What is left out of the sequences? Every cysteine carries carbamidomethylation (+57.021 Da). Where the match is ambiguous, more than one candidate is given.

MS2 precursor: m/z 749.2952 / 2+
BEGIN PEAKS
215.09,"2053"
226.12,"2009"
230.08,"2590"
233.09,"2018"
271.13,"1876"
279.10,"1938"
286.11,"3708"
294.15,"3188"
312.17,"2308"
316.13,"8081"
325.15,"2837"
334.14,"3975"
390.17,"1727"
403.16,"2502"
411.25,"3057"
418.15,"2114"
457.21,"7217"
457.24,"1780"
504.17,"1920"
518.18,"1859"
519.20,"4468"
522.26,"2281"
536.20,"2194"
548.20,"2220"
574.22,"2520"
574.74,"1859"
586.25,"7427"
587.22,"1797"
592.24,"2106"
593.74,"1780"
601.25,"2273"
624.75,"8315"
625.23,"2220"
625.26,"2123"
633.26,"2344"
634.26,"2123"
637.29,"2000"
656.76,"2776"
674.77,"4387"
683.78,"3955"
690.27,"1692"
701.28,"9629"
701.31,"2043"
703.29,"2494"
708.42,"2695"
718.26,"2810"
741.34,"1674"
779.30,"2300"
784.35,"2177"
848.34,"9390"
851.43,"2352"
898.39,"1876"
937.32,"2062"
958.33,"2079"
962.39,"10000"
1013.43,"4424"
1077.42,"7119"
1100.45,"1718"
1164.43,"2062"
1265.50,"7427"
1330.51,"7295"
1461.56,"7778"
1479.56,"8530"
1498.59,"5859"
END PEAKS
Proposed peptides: {"MTTSDNFDEYM[Oxidation]K": "99%"}
Molecular formula: C62H92N14O25S2
Precursor mass error: -2.7 ppm
Matched intensity: 49%
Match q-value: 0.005
Order taken from the database: M11-K12
Identified fragments: 215.09 b2-H2O; 233.09 b2; 294.15 y2; 316.13 b3-H2O; 334.14 b3; 403.16 b4-H2O; 457.21 y3; 518.18 b5-H2O; 536.20 b5; 574.22 y9-NH3++; 586.25 y4; 624.75 y10-NH3++; 674.77 y11-H2O++; 683.78 y11++; 701.28 y5; 779.30 b7-H2O; 848.34 y6; 898.39 y7-CH4SO; 962.39 y7; 1077.42 y8; 1100.45 y9-CH4SO; 1164.43 y9; 1265.50 y10

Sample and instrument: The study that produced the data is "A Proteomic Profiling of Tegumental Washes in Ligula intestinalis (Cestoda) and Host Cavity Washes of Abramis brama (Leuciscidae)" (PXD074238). The sample: extract: PBS wash with protease inhibitors. Digested with trypsin. Spectra from timsTOF Pro.